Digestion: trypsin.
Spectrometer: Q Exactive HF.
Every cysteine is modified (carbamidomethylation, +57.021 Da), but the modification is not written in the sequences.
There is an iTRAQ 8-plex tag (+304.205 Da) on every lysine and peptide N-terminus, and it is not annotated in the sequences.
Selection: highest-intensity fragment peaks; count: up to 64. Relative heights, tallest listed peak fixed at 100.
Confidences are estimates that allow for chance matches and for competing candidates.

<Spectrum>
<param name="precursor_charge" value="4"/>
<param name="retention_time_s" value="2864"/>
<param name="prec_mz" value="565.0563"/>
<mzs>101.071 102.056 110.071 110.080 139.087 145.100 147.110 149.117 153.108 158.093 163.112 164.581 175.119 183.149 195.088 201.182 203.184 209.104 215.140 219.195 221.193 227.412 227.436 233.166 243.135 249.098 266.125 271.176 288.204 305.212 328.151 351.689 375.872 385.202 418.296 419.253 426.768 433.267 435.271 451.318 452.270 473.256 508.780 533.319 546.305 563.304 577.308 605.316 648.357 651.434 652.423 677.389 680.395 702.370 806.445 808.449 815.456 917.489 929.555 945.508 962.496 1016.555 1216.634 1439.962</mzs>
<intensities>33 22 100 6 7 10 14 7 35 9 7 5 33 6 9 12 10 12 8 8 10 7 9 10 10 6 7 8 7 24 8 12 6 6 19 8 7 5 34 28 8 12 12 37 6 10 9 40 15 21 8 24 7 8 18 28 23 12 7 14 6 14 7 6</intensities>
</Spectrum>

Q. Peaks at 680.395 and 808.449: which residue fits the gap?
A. That is a gap of 128.054, so it matches glutamine (Q) (residue mass 128.059).

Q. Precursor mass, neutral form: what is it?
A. 2256.196 Da, obtained as 4 × (m/z − 1.00728).

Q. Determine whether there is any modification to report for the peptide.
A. Modifications to report: none.

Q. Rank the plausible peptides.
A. IDFQHAHGLQELEFIR
Match confidence: very strong, 99%
Close rivals: none close

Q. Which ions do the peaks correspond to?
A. 101.071 [Imm-Q] | 102.056 [Imm-E] | 110.071 [Imm-H] | 158.093 [y1-NH3] | 175.119 [y1] | 195.088 [internal HG] | 209.104 [internal HA] | 215.140 [internal EL-CO] | 243.135 [internal EL] | 266.125 [internal QH] | 271.176 [y2-NH3] | 288.204 [y2] | 305.212 [whole tag] | 385.202 [b7+++] | 418.296 [b1] | 435.271 [y3] | 473.256 [b5++] | 508.780 [b6++] | 533.319 [b2] | 546.305 [y4-H2O] | 577.308 [b7++] | 677.389 [y5] | 680.395 [b3] | 806.445 [y6] | 808.449 [b4] | 917.489 [y7-NH3] | 945.508 [b5] | 1016.555 [b6]
Further peaks fit a co-eluting peptide: NADPLLISLK, charge 3, m/z 564.69; its peaks: 451.318 [y1] | 605.316 [b3] | 651.434 [y3] | 702.370 [b4] | 815.456 [b5]